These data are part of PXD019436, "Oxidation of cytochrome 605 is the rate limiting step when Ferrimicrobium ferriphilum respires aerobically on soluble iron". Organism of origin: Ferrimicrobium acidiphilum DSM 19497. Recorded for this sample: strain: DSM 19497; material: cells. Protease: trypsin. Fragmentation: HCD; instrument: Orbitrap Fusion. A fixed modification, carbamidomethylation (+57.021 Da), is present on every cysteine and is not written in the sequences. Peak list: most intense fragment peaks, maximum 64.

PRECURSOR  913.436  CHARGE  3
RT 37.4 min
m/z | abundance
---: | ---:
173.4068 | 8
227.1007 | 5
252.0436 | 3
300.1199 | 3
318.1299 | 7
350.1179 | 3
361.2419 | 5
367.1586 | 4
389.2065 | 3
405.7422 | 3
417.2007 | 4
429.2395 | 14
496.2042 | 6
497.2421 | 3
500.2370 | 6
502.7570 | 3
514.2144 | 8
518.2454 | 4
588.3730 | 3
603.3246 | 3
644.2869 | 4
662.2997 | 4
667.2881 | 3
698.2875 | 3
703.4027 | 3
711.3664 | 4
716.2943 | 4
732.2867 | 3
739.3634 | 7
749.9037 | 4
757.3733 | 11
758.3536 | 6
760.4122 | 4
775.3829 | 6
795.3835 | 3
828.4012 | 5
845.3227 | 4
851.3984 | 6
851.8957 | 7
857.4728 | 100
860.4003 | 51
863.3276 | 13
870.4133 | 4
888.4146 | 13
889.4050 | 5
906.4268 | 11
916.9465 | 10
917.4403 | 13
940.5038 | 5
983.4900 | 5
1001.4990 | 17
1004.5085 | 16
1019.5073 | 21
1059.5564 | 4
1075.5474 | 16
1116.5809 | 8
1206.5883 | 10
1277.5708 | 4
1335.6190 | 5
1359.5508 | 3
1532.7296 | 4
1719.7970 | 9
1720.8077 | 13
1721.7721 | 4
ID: TTDVTGSIMLPEGTEMAM(+15.99)PGDNITIK (prob. 0.99)
Mods: oxidation on M18 | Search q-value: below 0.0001 | From protein: Elongation factor Tu (tuf, A0A0D8FWX0)
Annotation: internal PE = 227.10, b3-H2O = 300.12, b3 = 318.13, internal MAM(+15.99) = 350.12, y3 = 361.24, a4 = 389.21, b4 = 417.20, y8²⁺ = 429.24, b5-H2O = 500.24, y9²⁺ = 502.76, internal PEGTE = 514.21, b5 = 518.25, y5 = 588.37, b7-H2O = 644.29, b7 = 662.30, y6 = 703.40, b8-H2O = 757.37, y7 = 760.41, b8 = 775.38, y16-CH4SO²⁺ = 828.40, y16-H2O²⁺ = 851.40, y16-NH3²⁺ = 851.90, y8 = 857.47, y16²⁺ = 860.40, b9-H2O = 888.41, b9 = 906.43, y17²⁺ = 916.95, y17²⁺+i = 917.44, b10-H2O = 1001.50, y9 = 1004.51, b10 = 1019.51, y10 = 1075.55, y11 = 1206.59, y12 = 1335.62, b15 = 1532.73, y16 = 1719.80, y16+i = 1720.81